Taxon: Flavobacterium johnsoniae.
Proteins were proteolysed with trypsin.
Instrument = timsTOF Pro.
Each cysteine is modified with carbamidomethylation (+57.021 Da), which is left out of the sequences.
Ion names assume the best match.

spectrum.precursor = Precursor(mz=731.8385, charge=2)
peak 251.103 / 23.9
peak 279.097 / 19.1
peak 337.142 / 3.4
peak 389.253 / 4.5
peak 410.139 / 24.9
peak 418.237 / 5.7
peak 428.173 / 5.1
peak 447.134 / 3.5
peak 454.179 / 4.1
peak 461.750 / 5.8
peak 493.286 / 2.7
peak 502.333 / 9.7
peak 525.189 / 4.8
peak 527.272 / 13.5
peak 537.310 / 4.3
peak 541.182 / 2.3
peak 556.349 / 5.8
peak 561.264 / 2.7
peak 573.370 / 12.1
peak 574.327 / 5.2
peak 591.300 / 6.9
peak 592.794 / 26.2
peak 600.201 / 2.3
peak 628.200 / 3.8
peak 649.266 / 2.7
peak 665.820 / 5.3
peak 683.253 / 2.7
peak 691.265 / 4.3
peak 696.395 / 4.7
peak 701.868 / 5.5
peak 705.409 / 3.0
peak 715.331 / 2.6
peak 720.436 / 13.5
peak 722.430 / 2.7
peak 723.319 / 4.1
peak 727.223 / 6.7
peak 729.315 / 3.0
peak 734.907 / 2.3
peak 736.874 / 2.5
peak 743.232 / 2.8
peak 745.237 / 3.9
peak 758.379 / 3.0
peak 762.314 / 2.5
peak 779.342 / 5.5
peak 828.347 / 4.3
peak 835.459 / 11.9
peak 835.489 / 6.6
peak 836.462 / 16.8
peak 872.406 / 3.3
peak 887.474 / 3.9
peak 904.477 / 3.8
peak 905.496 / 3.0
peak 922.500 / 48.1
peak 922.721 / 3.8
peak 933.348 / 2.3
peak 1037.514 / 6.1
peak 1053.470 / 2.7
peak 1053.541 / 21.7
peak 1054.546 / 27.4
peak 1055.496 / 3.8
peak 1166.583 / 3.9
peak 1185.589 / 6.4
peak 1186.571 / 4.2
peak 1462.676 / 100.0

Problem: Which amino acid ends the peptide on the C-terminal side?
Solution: K, lysine.

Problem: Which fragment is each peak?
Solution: 389.253 -> y3 | 502.333 -> y4 | 573.370 -> y5 | 720.436 -> y6 | 835.459 -> y7 | 418.237 -> y7²⁺ | 922.500 -> y8 | 461.750 -> y8²⁺ | 1053.541 -> y9 | 527.272 -> y9²⁺ | 592.794 -> y10²⁺ | 279.097 -> b2 | 410.139 -> b3 | 541.182 -> b4 | 628.200 -> b5 | 743.232 -> b6 | 556.349 -> y5-NH3 | 904.477 -> y8-H2O | 1166.583 -> y10-H2O | 665.820 -> y11-NH3²⁺ | 251.103 -> a2 | 723.319 -> prec-NH3²⁺ | 1462.676 -> prec | 1054.546 -> y9+i

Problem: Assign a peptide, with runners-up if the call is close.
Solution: DYMMSDFALNKK
ID confidence: very strong, 99%

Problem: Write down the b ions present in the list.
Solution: b2, b3, b4, b5 and b6.

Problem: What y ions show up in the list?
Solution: y3, y4, y5, y6, y7, y8, y9 and y10.

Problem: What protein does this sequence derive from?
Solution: CarboxypepD_reg-like domain-containing protein (SAMN05444388_101465, A0A1M5GLI3), residues 351 to 362 (other genes whose proteins hold it: 1).

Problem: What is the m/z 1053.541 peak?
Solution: m/z 1053.541 is labelled y9, which refers to the last 9 residues (MSDFALNKK), charge 1+.